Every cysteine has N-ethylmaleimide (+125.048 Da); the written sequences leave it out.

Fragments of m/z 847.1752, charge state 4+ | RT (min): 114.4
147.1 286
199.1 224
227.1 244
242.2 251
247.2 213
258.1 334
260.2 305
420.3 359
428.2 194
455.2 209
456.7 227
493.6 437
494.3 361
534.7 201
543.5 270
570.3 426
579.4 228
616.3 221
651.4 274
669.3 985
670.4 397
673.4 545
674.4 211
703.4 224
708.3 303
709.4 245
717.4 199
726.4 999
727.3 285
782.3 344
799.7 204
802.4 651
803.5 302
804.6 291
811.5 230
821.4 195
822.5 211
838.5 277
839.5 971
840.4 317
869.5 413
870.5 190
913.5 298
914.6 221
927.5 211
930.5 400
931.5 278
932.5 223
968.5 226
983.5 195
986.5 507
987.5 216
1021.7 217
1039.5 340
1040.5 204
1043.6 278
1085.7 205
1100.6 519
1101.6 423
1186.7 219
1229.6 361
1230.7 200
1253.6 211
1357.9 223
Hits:
1) [+42.0106]-LAGGNDVGIFVAGIQEGTSAEQEGLQEGDQILK: medium
Fragment annotation: y1 (147.1); a2 (199.1); b2 (227.1); y2-H2O (242.2); y2 (260.2); b5 (455.2); b6 (570.3); y5 (616.3); b7-H2O (651.4); b7 (669.3); b7 M+1 (670.4); y6 (673.4); y6 M+1 (674.4); b8 (726.4); b8 M+1 (727.3); y7 (802.4); y7 M+1 (803.5); b9 (839.5); b9 M+1 (840.4); y8-NH3 (913.5); y8-NH3 M+1 (914.6); y8 (930.5); y8 M+1 (931.5); b10-H2O (968.5); b10 (986.5); b10 M+1 (987.5); y19-H2O^2+ (1021.7); y9 (1043.6); b11 (1085.7); y10 (1100.6); y10 M+1 (1101.6); y11 (1229.6); y11 M+1 (1230.7)

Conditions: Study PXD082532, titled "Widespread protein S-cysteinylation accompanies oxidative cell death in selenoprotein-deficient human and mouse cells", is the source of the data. The study covers Homo sapiens and Mus musculus. Recorded for this sample: extract: in-gel tryptic digest. The enzyme used for digestion was trypsin. The measurements used Orbitrap Fusion Lumos as the mass spectrometer and HCD for fragmentation. Expect fragment mass errors of up to 0.5 m/z.